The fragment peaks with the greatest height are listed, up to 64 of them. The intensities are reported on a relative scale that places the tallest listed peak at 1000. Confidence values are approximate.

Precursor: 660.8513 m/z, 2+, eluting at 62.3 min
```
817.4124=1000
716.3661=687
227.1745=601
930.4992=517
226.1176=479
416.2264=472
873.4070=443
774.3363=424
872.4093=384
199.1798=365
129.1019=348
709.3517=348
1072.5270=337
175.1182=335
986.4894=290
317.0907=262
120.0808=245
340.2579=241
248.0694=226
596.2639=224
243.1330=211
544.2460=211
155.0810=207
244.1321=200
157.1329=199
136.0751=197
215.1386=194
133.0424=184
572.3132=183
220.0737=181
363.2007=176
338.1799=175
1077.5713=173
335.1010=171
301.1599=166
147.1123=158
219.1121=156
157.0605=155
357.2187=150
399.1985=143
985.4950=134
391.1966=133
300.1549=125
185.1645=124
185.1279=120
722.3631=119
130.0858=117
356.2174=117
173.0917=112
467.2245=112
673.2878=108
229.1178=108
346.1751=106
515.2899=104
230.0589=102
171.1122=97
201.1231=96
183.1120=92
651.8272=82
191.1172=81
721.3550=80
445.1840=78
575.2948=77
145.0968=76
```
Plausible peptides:
* ATAFLTGSGVPGSR (very strong, 99%)
Modifications: none | Formula: C57H93N17O19 | Calculated mass: 1319.6834 Da | Measured neutral mass: 1319.688 Da
Annotation: 120.0808 imm(F); 145.0968 a2; 155.0810 b2-H2O; 173.0917 b2; 175.1182 y1; 226.1176 b3-H2O; 244.1321 b3; 301.1599 y3-H2O; 363.2007 a4; 391.1966 b4; 399.1985 y4-NH3; 416.2264 y4; 515.2899 y5; 572.3132 y6; 716.3661 y8; 817.4124 y9; 930.4992 y10; 1077.5713 y11

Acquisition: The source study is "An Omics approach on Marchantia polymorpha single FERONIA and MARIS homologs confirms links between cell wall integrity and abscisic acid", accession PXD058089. The sample derives from Marchantia polymorpha. The sample: run type: fraction series; material: thallus with rhizoids; pooled conditions: Tak-1, Tak-2, Mpfer-1, Mpmri-1; extract: strong cation exchange fractionation; fraction: SCX fraction 6. The enzyme used for digestion was trypsin. Setup: Q Exactive Plus, HCD.